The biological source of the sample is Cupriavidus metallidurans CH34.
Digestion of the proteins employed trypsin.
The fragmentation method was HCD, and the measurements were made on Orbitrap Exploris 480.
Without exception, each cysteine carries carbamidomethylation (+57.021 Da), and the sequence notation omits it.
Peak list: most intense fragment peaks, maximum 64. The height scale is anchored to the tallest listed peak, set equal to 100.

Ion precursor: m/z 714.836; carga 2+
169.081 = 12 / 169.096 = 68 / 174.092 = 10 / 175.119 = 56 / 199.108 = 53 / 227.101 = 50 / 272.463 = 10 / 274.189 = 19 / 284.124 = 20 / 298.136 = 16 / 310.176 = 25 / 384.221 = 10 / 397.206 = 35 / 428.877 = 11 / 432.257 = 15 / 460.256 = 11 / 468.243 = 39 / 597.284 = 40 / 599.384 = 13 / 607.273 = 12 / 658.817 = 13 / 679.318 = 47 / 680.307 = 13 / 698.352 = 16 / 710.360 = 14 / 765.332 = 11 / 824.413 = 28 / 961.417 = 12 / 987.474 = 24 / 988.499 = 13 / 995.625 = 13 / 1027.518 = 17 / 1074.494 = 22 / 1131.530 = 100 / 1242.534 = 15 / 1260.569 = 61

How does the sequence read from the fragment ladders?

The precursor ion (m/z 714.836, charge 2+) has a neutral mass of 1427.657 Da.

y series (read from the C-terminus; start 19.018, water plus a proton):
y2 310.176: +291.158 = a gap that could be K + Y
y3 397.206: +87.030 = S
y4 468.243: +71.037 = A
y5 597.284: +129.041 = E
y6 710.360: +113.076 = L/I
y7 824.413: +114.053 = N
y8 987.474: +163.061 = Y
y9 1074.494: +87.020 = S
y10 1131.530: +57.036 = G
y11 1260.569: +129.039 = E
MH+ minus the last y ion: 168.10 = a gap that could be A + P

b-ion series, N-terminus onward, starting at 1.007 (a proton):
b2 169.096: +168.089 = a gap that could be A + P
b3 298.136: +129.040 = E
b? 961.417: +663.281 = residues left unassigned

Combined: [168.089]EGSYNLEAS[291.158]. These steps give only the mass of each gap. Leu and Ile weigh the same, so both are written L.

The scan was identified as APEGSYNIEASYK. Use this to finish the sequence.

The gap of 168.089 is AP, calculated 168.090.
The gap of 291.158 is YK, calculated 291.158.
Whole peptide: calculated 1427.657 Da, measured 1427.657.

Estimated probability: 0.99
Explained peaks:
- y2, 310.176
- y3, 397.206
- y4, 468.243
- y5, 597.284
- y6, 710.360
- y7, 824.413
- y8, 987.474
- y9, 1074.494
- y10, 1131.530
- y11, 1260.569
- y12++, 679.318
- b2, 169.096
- b3, 298.136
- b9, 961.417
- int PE-CO, 199.108
- int PE, 227.101
- int PEG, 284.124